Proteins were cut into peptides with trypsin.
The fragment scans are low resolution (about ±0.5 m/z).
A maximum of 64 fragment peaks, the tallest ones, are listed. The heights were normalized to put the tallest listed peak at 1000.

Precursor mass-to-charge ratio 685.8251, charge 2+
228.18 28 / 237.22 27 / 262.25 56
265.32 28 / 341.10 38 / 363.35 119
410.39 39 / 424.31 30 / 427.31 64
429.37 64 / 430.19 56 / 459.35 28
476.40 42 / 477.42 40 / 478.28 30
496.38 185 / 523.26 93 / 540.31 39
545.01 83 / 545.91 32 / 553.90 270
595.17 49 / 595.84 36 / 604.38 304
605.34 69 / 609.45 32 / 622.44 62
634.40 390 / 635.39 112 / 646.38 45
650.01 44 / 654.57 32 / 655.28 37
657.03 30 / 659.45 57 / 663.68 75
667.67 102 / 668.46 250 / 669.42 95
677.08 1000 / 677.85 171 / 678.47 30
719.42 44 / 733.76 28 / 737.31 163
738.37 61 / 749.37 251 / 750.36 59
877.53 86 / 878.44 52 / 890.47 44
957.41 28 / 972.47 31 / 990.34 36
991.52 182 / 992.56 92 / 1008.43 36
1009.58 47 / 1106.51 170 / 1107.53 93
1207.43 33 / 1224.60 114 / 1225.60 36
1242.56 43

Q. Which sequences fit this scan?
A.
1) YTDNKDGTITDK, probability 99%

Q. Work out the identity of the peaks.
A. a2 at 237.22, y2 at 262.25, y3 at 363.35, y4-NH3 at 459.35, y4 at 476.40, y9^2+ at 496.38, y10-H2O^2+ at 545.01, y10^2+ at 553.90, y11^2+ or b5-H2O at 604.38, b5 at 622.44, y6 at 634.40, y6 iso1 at 635.39, precursor-H2O^2+ at 677.08, b6-H2O at 719.42, b6 at 737.31, b6 iso1 at 738.37, y7 at 749.37, y7 iso1 at 750.36, y8 at 877.53, y9 at 991.52, y9 iso1 at 992.56, b9 at 1008.43, y10 at 1106.51, y10 iso1 at 1107.53, b11 at 1224.60, b11 iso1 at 1225.60

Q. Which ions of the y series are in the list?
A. y2, y3, y4, y6, y7, y8, y9 and y10.

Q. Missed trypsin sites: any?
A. Missed after K5; count 1.